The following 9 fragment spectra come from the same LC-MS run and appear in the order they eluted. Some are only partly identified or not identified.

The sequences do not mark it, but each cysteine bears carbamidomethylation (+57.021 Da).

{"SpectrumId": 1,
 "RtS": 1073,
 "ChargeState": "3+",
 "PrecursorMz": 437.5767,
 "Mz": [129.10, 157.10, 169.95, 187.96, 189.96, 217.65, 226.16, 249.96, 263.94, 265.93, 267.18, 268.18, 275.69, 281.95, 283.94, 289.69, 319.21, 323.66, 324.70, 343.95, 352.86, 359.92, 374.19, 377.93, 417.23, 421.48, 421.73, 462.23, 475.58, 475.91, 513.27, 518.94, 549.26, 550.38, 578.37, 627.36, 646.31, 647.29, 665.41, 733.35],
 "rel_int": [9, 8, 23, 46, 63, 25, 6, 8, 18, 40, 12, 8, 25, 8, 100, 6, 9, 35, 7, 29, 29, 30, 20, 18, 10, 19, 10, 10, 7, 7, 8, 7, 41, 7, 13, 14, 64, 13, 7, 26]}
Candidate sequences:
1. KRPPVSPSGRTE [0.90]
Formula: C55H95N19O18
Precursor mass error: -1.5 ppm
Intensity explained: 27%
Explained peaks: [(268.18, "b2-NH3"), (289.69, "b5^2"), (323.66, "y6^2"), (324.70, "b6-NH3^2"), (462.23, "y4"), (549.26, "y5"), (550.38, "a5"), (578.37, "b5"), (646.31, "y6"), (665.41, "b6"), (733.35, "y7")]

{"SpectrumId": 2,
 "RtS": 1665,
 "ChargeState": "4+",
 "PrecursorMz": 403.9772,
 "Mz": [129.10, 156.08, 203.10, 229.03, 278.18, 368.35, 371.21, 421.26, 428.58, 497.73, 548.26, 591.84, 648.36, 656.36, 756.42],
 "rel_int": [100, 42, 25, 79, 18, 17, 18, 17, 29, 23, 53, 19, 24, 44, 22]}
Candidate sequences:
1. KKQIEELKGQEVSP [0.90]
Formula: C70H121N19O24
Precursor mass error: -2.2 ppm
Intensity explained: 40%
Explained peaks: [(129.10, "b2^2"), (203.10, "y2"), (591.84, "b10^2"), (656.36, "b11^2"), (756.42, "b6")]

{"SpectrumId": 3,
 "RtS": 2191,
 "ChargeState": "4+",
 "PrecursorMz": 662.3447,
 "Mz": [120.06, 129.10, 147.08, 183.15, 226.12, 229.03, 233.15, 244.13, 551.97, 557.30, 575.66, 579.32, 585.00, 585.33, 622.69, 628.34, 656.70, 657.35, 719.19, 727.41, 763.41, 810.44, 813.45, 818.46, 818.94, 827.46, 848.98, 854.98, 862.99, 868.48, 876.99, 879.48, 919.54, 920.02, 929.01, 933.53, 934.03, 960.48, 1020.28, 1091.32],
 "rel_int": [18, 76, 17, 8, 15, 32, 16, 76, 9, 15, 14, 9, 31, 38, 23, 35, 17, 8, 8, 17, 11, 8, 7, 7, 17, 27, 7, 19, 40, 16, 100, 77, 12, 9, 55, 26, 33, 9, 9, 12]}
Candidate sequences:
1. KSGAAAAAVTTETAQHAQGAKPQVQPQ [0.60]
Explained peaks: [(147.08, "y1"), (226.12, "y2-H2O"), (244.13, "y2"), (557.30, "b7"), (628.34, "b8"), (727.41, "b9"), (810.44, "b10-H2O"), (960.48, "y18^2")]

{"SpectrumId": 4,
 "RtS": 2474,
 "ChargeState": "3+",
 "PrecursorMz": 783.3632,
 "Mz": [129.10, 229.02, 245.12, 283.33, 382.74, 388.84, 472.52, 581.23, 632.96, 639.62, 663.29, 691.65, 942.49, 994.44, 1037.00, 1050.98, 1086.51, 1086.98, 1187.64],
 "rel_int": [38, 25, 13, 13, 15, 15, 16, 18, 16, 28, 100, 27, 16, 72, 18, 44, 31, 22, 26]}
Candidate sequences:
1. KCFSEENHEPLRTQCALAAS [0.60]
Explained peaks: [(581.23, "b9^2"), (994.44, "b16^2"), (1050.98, "b17^2"), (1086.51, "b18^2"), (1187.64, "y11")]

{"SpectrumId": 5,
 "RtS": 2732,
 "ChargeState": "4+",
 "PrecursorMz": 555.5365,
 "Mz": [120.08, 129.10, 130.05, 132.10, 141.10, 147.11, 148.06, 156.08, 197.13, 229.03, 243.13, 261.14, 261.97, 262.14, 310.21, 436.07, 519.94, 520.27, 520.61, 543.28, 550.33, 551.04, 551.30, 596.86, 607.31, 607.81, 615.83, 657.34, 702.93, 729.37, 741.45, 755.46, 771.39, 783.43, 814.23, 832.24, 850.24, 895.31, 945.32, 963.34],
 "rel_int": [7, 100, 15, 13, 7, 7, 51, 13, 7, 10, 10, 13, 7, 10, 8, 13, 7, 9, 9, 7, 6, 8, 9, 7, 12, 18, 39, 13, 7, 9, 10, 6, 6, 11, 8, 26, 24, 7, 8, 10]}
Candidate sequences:
1. KPGLWHHQTEVSGTQTTAQL [0.90]
Formula: C97H151N29O31
Precursor mass error: +1.7 ppm
Intensity explained: 18%
Explained peaks: [(132.10, "y1"), (243.13, "y2-NH3"), (520.27, "b14^3"), (543.28, "b9^2"), (551.04, "precursor-H2O^4"), (551.30, "precursor-H2O^4 M+1"), (607.81, "b10^2"), (657.34, "b11^2"), (729.37, "b13^2"), (771.39, "b14-NH3^2")]

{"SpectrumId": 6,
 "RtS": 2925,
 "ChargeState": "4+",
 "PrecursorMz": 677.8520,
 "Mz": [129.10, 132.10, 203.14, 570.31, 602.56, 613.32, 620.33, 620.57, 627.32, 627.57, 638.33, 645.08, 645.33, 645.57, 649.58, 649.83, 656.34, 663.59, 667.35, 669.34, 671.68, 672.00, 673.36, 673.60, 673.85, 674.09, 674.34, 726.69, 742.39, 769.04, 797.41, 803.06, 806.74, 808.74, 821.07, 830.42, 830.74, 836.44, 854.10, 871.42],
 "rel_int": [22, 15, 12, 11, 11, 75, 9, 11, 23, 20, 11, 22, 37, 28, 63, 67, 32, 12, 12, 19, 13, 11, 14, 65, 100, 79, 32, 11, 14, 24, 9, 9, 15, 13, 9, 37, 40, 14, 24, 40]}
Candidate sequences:
1. KREQAEEERYFRAQSREQLAAL [0.90]
Formula: C115H186N38O38
Precursor mass error: -0.0 ppm
Intensity explained: 43%
Explained peaks: [(132.10, "y1"), (203.14, "y2"), (570.31, "y14^3"), (613.32, "y15^3"), (656.34, "y16^3"), (673.36, "precursor-H2O^4"), (673.60, "precursor-NH3^4"), (673.85, "precursor-NH3^4 M+1"), (674.09, "precursor-NH3^4 M+2"), (742.39, "b6"), (808.74, "y20^3"), (871.42, "b7")]

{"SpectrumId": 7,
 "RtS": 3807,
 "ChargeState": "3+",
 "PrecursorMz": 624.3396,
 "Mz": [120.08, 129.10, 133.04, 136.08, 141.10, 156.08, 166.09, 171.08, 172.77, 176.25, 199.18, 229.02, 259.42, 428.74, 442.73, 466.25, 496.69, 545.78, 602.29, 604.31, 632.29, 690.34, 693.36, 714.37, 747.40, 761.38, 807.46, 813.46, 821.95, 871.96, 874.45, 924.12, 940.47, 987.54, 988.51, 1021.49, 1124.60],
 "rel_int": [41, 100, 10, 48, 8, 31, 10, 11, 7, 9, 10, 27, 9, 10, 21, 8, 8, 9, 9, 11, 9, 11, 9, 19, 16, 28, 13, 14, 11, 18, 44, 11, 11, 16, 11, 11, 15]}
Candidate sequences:
1. KTTITMAHLLAAREDLS [0.90]
Formula: C80H139N23O26S
Precursor mass error: -0.7 ppm
Intensity explained: 31%
Explained peaks: [(428.74, "y8-H2O^2"), (442.73, "b8^2"), (602.29, "y5-NH3"), (690.34, "y6"), (714.37, "y13^2"), (747.40, "b7"), (761.38, "y7"), (871.96, "y16^2"), (874.45, "y8"), (987.54, "y9"), (1124.60, "y10")]

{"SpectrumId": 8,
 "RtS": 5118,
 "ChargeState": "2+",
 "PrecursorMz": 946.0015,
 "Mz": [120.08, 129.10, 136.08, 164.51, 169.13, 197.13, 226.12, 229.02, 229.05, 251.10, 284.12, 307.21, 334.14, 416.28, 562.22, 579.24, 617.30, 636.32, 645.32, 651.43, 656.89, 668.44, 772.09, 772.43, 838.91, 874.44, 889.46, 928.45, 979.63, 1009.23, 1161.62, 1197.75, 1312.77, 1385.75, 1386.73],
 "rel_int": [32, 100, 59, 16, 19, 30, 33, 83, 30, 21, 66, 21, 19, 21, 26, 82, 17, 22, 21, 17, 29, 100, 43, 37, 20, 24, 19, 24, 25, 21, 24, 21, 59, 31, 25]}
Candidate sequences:
1. KKQGLLPLTFADPADYN [0.90]
Formula: C87H135N21O26
Precursor mass error: -0.1 ppm
Intensity explained: 44%
Explained peaks: [(120.08, "imm(F)"), (136.08, "imm(Y)"), (284.12, "int(ADP)"), (334.14, "int(FAD)"), (562.22, "y5-NH3"), (579.24, "y5"), (645.32, "int(PLTFAD)"), (656.89, "b12^2"), (668.44, "b6"), (979.63, "b9"), (1197.75, "b11"), (1312.77, "b12")]

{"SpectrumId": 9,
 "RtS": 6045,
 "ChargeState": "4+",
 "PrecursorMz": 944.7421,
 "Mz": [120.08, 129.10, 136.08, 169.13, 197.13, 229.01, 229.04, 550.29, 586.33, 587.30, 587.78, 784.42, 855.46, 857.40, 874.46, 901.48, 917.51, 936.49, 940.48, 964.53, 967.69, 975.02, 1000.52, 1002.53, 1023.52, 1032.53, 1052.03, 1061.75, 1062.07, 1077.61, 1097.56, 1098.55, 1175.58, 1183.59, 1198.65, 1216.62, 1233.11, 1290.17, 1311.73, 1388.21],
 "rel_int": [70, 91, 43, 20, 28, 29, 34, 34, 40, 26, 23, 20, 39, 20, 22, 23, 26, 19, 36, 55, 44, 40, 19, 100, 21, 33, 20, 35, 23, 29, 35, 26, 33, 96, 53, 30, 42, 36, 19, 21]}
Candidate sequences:
1. KQLSPTEAFPVLVGDMDNSGSLNAQVIHQLGPGLRS [0.90]
Formula: C164H267N47O53S
Precursor mass error: +0.8 ppm
Intensity explained: 55%
Explained peaks: [(120.08, "b2-H2O^2"), (169.13, "int(PV-CO)"), (197.13, "int(PV)"), (550.29, "b10^2"), (586.33, "y6"), (784.42, "b7"), (855.46, "b8"), (917.51, "y18^2"), (940.48, "precursor-NH3^4"), (964.53, "y9"), (1002.53, "b9"), (1023.52, "y20-NH3^2"), (1077.61, "y10"), (1097.56, "y21^2"), (1183.59, "y23^2"), (1198.65, "b11"), (1216.62, "y35^3"), (1233.11, "y24^2"), (1311.73, "b12")]

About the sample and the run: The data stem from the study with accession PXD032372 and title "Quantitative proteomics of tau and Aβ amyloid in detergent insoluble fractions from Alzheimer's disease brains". The sample was obtained from Homo sapiens. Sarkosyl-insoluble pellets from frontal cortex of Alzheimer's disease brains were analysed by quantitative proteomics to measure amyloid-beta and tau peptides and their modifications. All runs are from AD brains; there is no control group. Conditions of this sample: material: frontal cortex; clinical group: Alzheimer's disease. Cleaved with Lys-N. Fragmentation: HCD; instrument: Orbitrap Eclipse.